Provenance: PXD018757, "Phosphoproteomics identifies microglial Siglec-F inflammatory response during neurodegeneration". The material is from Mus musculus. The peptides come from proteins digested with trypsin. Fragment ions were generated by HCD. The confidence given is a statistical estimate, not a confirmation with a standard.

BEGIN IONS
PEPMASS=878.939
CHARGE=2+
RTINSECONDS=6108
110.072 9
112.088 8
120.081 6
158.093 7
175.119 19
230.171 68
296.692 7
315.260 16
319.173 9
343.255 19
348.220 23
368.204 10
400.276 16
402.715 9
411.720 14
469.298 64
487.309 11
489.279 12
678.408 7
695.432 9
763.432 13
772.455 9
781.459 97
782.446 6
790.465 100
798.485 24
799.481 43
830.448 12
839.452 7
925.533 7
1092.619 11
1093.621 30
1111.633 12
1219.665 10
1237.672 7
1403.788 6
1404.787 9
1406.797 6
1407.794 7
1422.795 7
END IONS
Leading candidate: [+229.1629]-LGS[+79.9663]PAGS[+79.9663]PVLGISGR 0.99
Mods: a TMT 6/10/11-plex tag on the N-terminus, phosphorylation on S3 and phosphorylation on S7 | Monoisotopic mass: 1755.8525 Da | Cleavages seen: 6 of 14 | Protein match: Diacylglycerol kinase theta (Dgkq, Q6P5E8) | Protein positions: 20-34 | Protein's organism: Mus musculus | Precursor neutral mass: 1755.863 Da | Residues the ladder does not order: S3-S7, P8-L10, G11-I12, S13-G14
Ion assignments: 112.088 = immonium R-NH3, 158.093 = y1-NH3, 175.119 = y1, 230.171 = whole tag, 315.260 = a1, 319.173 = y3, 343.255 = b1, 400.276 = b2, 469.298 = b3-H3PO4, 489.279 = y5, 781.459 = y8-NH3, 798.485 = y8, 1092.619 = y12-H3PO4